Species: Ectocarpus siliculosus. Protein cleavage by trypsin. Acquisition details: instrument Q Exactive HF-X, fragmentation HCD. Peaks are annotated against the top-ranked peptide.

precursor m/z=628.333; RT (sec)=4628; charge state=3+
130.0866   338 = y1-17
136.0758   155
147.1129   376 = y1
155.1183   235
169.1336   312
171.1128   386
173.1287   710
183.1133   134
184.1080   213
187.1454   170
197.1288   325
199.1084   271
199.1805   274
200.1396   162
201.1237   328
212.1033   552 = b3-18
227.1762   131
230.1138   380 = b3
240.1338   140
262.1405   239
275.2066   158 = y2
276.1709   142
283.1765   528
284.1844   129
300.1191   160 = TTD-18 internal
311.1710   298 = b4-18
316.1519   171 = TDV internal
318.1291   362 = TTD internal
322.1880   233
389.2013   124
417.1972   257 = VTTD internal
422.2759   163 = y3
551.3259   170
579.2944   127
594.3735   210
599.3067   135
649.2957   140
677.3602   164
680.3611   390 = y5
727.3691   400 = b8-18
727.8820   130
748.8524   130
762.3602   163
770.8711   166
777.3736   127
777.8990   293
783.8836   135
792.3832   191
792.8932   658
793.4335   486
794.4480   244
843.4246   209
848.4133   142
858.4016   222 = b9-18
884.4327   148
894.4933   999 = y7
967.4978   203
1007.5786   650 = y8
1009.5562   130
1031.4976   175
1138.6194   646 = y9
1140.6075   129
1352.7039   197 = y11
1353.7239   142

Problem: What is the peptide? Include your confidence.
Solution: AGTVTTDVMLTLEEFKK
Posterior probability: 0.99

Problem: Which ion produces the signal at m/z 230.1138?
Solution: m/z 230.1138 = b3; the first 3 residues (AGT), charge 1+.

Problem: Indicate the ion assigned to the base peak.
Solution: It is y7 at m/z 894.4933: the last 7 residues (TLEEFKK), charge 1+.